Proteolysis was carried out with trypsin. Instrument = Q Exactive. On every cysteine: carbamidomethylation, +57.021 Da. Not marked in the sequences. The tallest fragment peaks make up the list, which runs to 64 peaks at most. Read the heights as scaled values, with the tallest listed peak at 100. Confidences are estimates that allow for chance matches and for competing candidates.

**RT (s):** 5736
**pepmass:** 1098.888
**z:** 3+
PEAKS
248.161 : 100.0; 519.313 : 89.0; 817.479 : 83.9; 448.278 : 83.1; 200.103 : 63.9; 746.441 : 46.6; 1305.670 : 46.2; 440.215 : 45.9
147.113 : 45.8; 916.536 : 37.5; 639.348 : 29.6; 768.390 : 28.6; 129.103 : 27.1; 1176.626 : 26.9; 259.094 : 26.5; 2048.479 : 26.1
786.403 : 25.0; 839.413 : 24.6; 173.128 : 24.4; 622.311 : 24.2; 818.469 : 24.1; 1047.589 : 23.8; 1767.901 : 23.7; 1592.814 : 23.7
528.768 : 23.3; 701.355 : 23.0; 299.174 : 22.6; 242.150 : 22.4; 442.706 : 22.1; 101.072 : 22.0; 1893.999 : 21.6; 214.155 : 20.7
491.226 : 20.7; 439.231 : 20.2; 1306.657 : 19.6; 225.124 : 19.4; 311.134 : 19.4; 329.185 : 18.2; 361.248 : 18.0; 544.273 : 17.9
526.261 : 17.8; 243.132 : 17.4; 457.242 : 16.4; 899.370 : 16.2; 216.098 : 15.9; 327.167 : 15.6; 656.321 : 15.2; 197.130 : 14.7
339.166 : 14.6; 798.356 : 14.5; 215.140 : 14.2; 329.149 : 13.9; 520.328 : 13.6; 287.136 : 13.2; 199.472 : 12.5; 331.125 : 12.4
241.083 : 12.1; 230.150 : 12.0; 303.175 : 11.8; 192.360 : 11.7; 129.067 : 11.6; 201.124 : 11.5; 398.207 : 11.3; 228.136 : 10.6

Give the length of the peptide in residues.
32 residues in total.

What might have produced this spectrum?
QLNTSIEAQASSVAQSSSSIEQ[Deamidated]MVANIASITK (secure, 99%)

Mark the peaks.
147.11 y1+; 248.16 y2+; 361.25 y3+; 448.28 y4+; 519.31 y5+; 746.44 y7+; 817.48 y8+; 916.54 y9+; 1047.59 y10+; 1176.63 y11+; 1305.67 y12+; 1592.81 y15+; 242.15 b2+; 457.24 b4+; 544.27 b5+; 786.40 b7+; 129.10 y1-H2O+; 230.15 y2-H2O+; 225.12 b2-NH3+; 339.17 b3-NH3+; 439.23 b4-H2O+; 440.22 b4-NH3+; 526.26 b5-H2O+; 639.35 b6-H2O+; 768.39 b7-H2O+; 101.07 a1+; 214.16 a2+; 173.13 int SI-CO; 197.13 int IT-H2O; 200.10 int AQ; 201.12 int SI; 215.14 int IT; 216.10 int NT; 228.14 int LN; 241.08 int EQ[Deamidated]-H2O; 243.13 int IE; 259.09 int EQ[Deamidated]; 287.14 int QAS; 299.17 int VAQ; 311.13 int EAQ-H2O; 329.15 int EAQ; 329.19 int LNT

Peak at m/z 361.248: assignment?
The signal at m/z 361.248 is annotated y3+: the last 3 residues (ITK), charge 1+.

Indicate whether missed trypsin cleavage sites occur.
Count: 0.

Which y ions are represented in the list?
y1, y2, y3, y4, y5, y7, y8, y9, y10, y11, y12 and y15.

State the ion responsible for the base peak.
Peak m/z 248.161 -> y2+: the last 2 residues (TK), charge 1+.